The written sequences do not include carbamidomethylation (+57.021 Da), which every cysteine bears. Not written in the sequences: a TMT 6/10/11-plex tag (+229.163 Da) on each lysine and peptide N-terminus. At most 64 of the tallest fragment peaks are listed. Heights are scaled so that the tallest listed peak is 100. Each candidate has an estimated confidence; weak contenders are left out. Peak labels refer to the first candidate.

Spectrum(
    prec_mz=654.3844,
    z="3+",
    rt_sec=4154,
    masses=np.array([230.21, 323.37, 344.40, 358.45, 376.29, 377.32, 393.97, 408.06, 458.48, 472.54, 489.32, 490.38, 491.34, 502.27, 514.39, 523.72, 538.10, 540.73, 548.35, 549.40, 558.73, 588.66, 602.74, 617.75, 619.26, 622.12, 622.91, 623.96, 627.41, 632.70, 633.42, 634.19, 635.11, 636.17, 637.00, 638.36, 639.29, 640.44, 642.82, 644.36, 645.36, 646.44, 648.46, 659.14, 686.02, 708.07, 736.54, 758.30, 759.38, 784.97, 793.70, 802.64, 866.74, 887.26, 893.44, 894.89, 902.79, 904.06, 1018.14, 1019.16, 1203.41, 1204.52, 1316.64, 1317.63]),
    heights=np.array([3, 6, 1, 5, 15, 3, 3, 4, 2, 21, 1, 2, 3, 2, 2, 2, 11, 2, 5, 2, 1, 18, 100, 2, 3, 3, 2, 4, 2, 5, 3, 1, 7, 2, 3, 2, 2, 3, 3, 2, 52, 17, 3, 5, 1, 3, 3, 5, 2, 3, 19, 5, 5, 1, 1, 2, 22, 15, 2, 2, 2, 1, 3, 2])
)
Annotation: y1 at 376.29, y2 at 491.34, y3 at 548.35, y4 at 645.36, y4++ at 323.37, y5 at 758.30, y9++ at 623.96, y10++ at 802.64, b3++ at 408.06, b4++ at 472.54, b5++ at 538.10, b6++ at 602.74, b7 at 1316.64, b7++ at 659.14, b10++ or y10-H2O++ at 793.70, parent-H2O+++ at 648.46, y1 iso1 at 377.32, y3 iso1 at 549.40, y4 iso1 at 646.44, y5 iso1 at 759.38, b7 iso1 at 1317.63
Ranked matches: {"QKVEMELPGDK": "99%"}
PTMs: only the fixed ones
Molecular formula: C78[13C]12H152N17[15N]3O25S
Error: +2.1 ppm
Explained intensity: 66%
Cleavages seen: 10 of 10
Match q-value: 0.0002
Species: Homo sapiens
Observed mass: 1960.131 Da

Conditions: Sample organism: Homo sapiens. Conditions of this sample: run type: fraction series; material: hiPSC-derived pancreatic endocrine cells and adult pancreatic islets (mixed in TMT pool); extract: basic pH reversed-phase peptide fraction. Protease for the digest: trypsin. Peptides were fragmented with CID and the spectra were recorded on Orbitrap Fusion. Expect fragment mass errors of up to 0.5 m/z.